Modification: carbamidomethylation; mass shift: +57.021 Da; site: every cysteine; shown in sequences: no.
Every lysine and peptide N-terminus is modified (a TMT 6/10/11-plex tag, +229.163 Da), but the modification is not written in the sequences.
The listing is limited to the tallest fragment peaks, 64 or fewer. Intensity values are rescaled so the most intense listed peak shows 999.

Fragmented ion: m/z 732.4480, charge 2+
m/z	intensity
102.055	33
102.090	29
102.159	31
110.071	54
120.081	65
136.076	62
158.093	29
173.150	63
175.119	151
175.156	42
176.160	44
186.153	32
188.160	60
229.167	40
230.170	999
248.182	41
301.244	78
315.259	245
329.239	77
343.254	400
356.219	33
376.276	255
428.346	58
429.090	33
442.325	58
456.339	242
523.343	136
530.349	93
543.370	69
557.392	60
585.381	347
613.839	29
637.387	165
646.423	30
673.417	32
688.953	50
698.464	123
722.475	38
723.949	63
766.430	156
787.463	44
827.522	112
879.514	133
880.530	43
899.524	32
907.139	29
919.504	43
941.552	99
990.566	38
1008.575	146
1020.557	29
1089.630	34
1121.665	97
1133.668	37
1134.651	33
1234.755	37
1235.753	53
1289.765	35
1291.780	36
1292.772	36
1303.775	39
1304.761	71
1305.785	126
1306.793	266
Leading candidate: LIEIENFK
Probability: 0.99
Mods: only the fixed ones | Calculated mass: 1462.8801 Da | Mass error: +0.9 ppm | Cleavages seen: 7 of 7 | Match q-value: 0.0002 | Residues the ladder does not order: none
Peak labels:
  376.276 y1 +K
  523.343 y2 +F
  637.387 y3 +N
  766.430 y4 +E
  879.514 y5 +I
  343.254 b1 +L
  456.339 b2 +I
  585.381 b3 +E
  698.464 b4 +I
  941.552 b6 +EN
  315.259 a1
  428.346 a2
  557.392 a3
  356.219 internal IEI
  102.055 E immonium
  120.081 F immonium
  230.170 whole tag

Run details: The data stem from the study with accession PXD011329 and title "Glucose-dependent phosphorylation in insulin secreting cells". The sample comes from Rattus norvegicus. Conditions of this sample: strain: INS-1E; material: cell lysate; medium: Krebs-Ringer bicarbonate HEPES buffer; multiplexed conditions: high glucose 16.7 mM and low glucose 2.5 mM at 5, 30 and 60 min. For digestion, trypsin was used. Spectra from LTQ Orbitrap Elite.